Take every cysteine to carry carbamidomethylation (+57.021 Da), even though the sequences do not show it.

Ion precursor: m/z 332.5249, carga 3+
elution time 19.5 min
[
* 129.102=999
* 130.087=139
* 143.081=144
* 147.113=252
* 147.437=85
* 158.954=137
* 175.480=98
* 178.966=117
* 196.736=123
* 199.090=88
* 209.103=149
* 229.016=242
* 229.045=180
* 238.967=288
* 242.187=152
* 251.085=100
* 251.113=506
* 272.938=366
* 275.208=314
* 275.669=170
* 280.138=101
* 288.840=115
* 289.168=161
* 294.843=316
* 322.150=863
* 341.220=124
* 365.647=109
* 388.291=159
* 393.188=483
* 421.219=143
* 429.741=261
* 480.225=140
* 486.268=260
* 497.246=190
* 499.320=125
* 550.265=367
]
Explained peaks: 147.113 (y1+), 275.208 (y2+), 388.291 (y3+), 294.843 (y8+++), 251.113 (b2+), 322.150 (b3+), 393.188 (b4+), 480.225 (b5+), 129.102 (y1-H2O+), 130.087 (y1-NH3+), 499.320 (y4-NH3+), 280.138 (int(HAA))
Sequences that fit:
1) (+42.01)-AHAASQLKK - 99%
Formula: C43H74N14O13 | Error: -3.1 ppm | Matched intensity: 51% | Backbone bonds with an ion: 8 of 8 | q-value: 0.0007 | Species: Homo sapiens | Neutral mass: 994.553 Da | Residues whose order the peaks leave open: none

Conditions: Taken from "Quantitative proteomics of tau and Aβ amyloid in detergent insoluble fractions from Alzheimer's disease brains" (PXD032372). Sample from Homo sapiens. Recorded for this sample: material: frontal cortex; clinical group: Alzheimer's disease. The protein sample was treated with trypsin for digestion. MS instrument: Orbitrap Eclipse | fragmentation: HCD.